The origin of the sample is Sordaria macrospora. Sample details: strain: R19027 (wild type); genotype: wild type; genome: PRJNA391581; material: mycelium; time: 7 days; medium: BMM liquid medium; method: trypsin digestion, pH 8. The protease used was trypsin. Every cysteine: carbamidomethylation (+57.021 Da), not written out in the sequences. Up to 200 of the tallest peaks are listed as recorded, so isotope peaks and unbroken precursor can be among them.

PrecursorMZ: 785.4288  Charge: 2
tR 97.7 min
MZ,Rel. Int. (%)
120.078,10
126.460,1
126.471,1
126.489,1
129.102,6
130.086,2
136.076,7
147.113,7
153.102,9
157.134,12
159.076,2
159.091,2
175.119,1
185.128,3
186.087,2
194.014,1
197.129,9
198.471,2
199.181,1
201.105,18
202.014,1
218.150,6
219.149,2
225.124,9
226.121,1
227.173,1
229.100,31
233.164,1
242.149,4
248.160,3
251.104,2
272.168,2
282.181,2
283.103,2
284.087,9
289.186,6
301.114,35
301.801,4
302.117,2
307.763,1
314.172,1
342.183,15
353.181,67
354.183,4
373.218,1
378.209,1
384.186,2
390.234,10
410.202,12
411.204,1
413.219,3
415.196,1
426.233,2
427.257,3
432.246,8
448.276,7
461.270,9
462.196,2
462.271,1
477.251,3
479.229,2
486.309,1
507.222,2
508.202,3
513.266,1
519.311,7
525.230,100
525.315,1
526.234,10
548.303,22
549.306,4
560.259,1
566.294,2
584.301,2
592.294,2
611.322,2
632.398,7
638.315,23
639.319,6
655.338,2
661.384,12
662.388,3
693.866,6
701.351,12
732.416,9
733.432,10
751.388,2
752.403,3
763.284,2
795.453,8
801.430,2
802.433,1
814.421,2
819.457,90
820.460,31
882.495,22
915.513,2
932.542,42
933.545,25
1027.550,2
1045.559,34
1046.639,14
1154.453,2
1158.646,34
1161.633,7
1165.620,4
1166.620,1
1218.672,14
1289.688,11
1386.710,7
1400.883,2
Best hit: (-17.03)-QLQGDLISALSATAAK (0.99)
Monoisotopic mass: 1568.8410 Da | Matched intensity: 60% | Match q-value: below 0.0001 | Protein match: Zn(2)-C6 fungal-type domain-containing protein (SMACR_02020, A0A8S8ZYH2) | Neutral mass: 1568.843 Da | Order taken from the database: Q1-L2
Assignments: [(525.230, "b5+"), (819.457, "y9+"), (353.181, "b3+"), (932.542, "y10+"), (301.114, "internal-QGD"), (820.460, "y9+ isotope"), (933.545, "y10+ isotope"), (638.315, "b6+"), (548.303, "y6+"), (661.384, "y7+"), (410.202, "b4+"), (157.134, "internal-AL-CO"), (390.234, "y4+"), (526.234, "b5+ isotope"), (225.124, "b2+"), (461.270, "y5+"), (197.129, "a2+"), (732.416, "y8+"), (147.113, "y1+"), (218.150, "y2+"), (129.102, "y1-H2O+"), (639.319, "b6+ isotope"), (289.186, "y3+"), (242.149, "internal-LQ"), (354.183, "b3+ isotope"), (549.306, "y6+ isotope"), (662.388, "y7+ isotope"), (185.128, "internal-AL"), (508.202, "b5-NH3+"), (130.086, "y1-NH3+"), (507.222, "b5-H2O+"), (751.388, "b7+"), (302.117, "internal-QGD isotope"), (915.513, "y10-NH3+"), (159.076, "internal-SA"), (186.087, "internal-QG"), (199.181, "internal-LI-CO"), (227.173, "internal-LI"), (411.204, "b4+ isotope"), (462.271, "y5+ isotope")]